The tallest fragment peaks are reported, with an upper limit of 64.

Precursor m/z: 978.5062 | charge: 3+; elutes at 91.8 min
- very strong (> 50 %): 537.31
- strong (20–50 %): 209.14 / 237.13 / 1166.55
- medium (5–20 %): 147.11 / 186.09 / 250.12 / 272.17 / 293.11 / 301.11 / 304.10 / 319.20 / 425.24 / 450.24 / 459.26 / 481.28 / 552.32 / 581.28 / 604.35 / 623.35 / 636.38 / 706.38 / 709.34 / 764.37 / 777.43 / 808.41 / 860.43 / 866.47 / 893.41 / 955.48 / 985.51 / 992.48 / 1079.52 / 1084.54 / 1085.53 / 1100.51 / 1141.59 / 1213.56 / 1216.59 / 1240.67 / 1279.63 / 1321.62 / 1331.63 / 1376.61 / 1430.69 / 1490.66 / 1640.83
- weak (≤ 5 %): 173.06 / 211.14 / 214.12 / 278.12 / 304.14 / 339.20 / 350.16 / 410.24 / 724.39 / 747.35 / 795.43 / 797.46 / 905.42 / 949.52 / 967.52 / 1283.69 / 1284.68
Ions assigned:
  272.17 y2
  537.31 y5
  636.38 y6
  1216.59 y11
  1331.63 y12
  1430.69 y13
  1640.83 y15
  339.20 b4
  410.24 b5
  481.28 b6
  552.32 b7
  623.35 b8
  724.39 b9
  795.43 b10
  866.47 b11
  967.52 b12
  706.38 b9-H2O
  777.43 b10-H2O
  949.52 b12-H2O
  214.12 internal AAA
  425.24 internal PLVD
Proposed peptides: {"AAPVAAAATAATPASAPLVDFGNDFVPPAPR": "very high"}
Modified residues: none; Formula: C133H205N35O40; Precursor mass error: -3.9 ppm; Source protein: Reticulon (RTN4, F1N405); Residues: 67-97; Species: Bos taurus; Termini: one end was not made by the enzyme

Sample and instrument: The sample analysed here came from Bos taurus. Proteins were digested with trypsin. The fragmentation method was HCD, and the measurements were made on Q Exactive HF.